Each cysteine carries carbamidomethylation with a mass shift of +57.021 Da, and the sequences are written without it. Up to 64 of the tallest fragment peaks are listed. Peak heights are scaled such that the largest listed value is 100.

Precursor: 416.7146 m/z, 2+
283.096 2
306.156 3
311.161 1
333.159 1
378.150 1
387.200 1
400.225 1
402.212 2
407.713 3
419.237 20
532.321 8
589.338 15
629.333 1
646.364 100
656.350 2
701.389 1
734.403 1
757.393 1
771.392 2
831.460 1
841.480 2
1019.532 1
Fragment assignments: y(2)+ +MR at 306.156; y(3)+ +L at 419.237; y(4)+ +I at 532.321; y(5)+ +G at 589.338; y(6)+ +G at 646.364; y(3)-NH3+ at 402.212; y(6)-NH3+ at 629.333; y(7)-H2O+ at 757.393; b(4)-H2O+ at 283.096; precursor-H2O++ at 407.713
Shortlist:
  GEGGILMR, 99%
Modified residues: none; Molecular formula: C34H61N11O11S; Share of listed intensity explained: 90%; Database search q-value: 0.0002; Protein: Fumarate reductase (PDIGIT_LOCUS13751, A0A9W4UTA1); Location: 335-342; Species: Periconia digitata; Measured neutral mass: 831.415 Da; Stretches of unproven order: G1-E2, M7-R8

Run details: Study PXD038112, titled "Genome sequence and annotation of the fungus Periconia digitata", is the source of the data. The sample analysed here came from Periconia digitata. The sample: strain: Y3 (CNCM I-4278); material: mycelium. The sample was digested using trypsin. The peptides were measured on timsTOF Pro.